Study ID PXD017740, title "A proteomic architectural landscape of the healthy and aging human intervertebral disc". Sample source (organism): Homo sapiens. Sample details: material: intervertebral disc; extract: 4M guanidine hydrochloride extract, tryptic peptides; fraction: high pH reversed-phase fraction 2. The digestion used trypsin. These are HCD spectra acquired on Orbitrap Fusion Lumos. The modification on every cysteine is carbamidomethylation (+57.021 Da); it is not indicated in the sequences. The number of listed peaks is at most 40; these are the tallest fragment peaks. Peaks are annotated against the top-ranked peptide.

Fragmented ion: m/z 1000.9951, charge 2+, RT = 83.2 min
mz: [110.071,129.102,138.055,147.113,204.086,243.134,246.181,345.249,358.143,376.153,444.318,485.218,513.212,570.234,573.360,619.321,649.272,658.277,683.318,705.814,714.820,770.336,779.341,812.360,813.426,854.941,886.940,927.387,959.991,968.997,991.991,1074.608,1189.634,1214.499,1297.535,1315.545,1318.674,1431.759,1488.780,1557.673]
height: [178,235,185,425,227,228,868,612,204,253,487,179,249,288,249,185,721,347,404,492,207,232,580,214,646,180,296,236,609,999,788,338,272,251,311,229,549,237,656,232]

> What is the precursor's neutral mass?
1999.976 Da. Working: subtract the proton mass 1.00728 from the m/z, then multiply by 2.

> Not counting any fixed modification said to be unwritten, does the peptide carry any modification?
Yes, namely oxidation on M3.

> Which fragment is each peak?
147.113  y1 +K
246.181  y2 +V
345.249  y3 +V
444.318  y4 +V
573.360  y5 +E
1074.608  y10
1189.634  y11 +D
1318.674  y12 +E
1431.759  y13 +I
1488.780  y14 +G
813.426  y15^2 +H
886.940  y16^2 +M[Oxidation]
376.153  b3 +EVM[Oxidation]
513.212  b4 +H
570.234  b5 +G
683.318  b6 +I
812.360  b7 +E
927.387  b8 +D
1214.499  b11 +SEA
1315.545  b12 +T
658.277  b12^2
714.820  b13^2 +L
1557.673  b14 +E
779.341  b14^2
129.102  y1-H2O
854.941  y16-CH4SO^2
358.143  b3-H2O
619.321  b6-CH4SO
1297.535  b12-H2O
649.272  b12-H2O^2
705.814  b13-H2O^2
770.336  b14-H2O^2
485.218  a4
968.997  p-CH4SO^2
991.991  p-H2O^2
243.134  internal IE
110.071  imm(H)

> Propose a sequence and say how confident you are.
EVM[Oxidation]HGIEDSEATLEVVVK
Confidence: secure, 99%

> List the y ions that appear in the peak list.
y1, y2, y3, y4, y5, y10, y11, y12, y13, y14, y15 and y16.

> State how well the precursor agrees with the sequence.
That is an error of -0.8 ppm, since the calculated m/z is 1000.9959.

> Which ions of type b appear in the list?
b3, b4, b5, b6, b7, b8, b11, b12, b13 and b14.

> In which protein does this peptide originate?
Aggrecan core protein (ACAN, P16112), residues 134 to 151.